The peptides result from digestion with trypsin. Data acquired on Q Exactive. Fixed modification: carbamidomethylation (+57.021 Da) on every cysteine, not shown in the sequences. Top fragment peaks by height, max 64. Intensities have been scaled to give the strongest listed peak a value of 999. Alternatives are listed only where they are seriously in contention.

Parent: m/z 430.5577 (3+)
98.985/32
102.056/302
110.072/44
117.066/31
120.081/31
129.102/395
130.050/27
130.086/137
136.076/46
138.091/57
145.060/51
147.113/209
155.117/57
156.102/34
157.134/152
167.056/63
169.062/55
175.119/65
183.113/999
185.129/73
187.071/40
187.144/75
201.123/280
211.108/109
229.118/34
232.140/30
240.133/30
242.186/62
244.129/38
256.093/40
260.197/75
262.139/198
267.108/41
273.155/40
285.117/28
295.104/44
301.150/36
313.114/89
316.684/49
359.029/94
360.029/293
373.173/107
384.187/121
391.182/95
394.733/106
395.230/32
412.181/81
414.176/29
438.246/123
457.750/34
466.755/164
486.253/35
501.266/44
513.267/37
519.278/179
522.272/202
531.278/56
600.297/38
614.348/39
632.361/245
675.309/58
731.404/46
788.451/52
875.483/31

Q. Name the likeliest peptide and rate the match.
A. EVEGSGVIKEDK
Certainty: very high

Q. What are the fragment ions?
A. a1 102.056; int(GS-CO) 117.066; y1-H2O 129.102; y1-NH3 130.086; int(GS) 145.060; y1 147.113; int(EG-H2O) 169.062; int(EG) 187.071; a2 201.123; b2-H2O 211.108; b2 229.118; int(IK) 242.186; y2-H2O 244.129; y2 262.139; int(GSGV) 301.150; y5++ 316.684; y3-H2O 373.173; y3 391.182; y7++ 394.733; y8++ 438.246; y9-H2O++ 457.750; y9++ 466.755; int(IKED) 486.253; y4-H2O 501.266; y4 519.278; y10-H2O++ 522.272; y10++ 531.278; y5-H2O 614.348; y5 632.361; y7 788.451; y8 875.483

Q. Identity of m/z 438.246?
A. m/z 438.246 = y8++; the last 8 residues (SGVIKEDK), charge 2+.

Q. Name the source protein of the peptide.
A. Tetratricopeptide repeat protein (MXAN_4870, Q1D2U5), residues 436 to 447.

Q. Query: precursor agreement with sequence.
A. Theoretical m/z 430.5576; mass error +0.2 ppm.